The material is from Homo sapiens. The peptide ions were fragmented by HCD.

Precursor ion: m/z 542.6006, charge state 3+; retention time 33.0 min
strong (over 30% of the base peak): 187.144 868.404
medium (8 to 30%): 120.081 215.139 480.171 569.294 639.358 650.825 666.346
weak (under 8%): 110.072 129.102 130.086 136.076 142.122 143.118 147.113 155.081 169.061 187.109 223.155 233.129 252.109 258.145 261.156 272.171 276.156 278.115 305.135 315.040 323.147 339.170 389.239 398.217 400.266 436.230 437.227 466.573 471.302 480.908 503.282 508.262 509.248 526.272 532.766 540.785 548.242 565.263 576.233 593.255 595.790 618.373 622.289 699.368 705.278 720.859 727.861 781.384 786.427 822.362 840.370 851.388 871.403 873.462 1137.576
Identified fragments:
147.113  y1 +K
261.156  y2 +N
398.217  y3 +H
526.272  y4 +Q
639.358  y5 +L
786.427  y6 +F
873.462  y7 +S
437.227  y7(2+)
595.790  y10(2+) +GEM
720.859  y12(2+) +HI
480.908  y12(3+)
323.147  b3 +GQH
436.230  b4 +I
622.289  b6 +GE
840.370  b8 +MS
129.102  y1-H2O
130.086  y1-NH3
508.262  y4-H2O
509.248  y4-NH3
169.061  b2-NH3
305.135  b3-H2O
822.362  b8-H2O
110.072  immonium H
120.081  immonium F
Sequence: GQHIGEMSFLQHNK
Confidence in the match: almost certain
Molecular formula: C70H108N22O21S; Precursor mass error: +1.2 ppm; Intensity explained: 24%; Bond coverage: 11 of 13; Species: Homo sapiens; Order not shown by the fragments: G1-Q2, G5-E6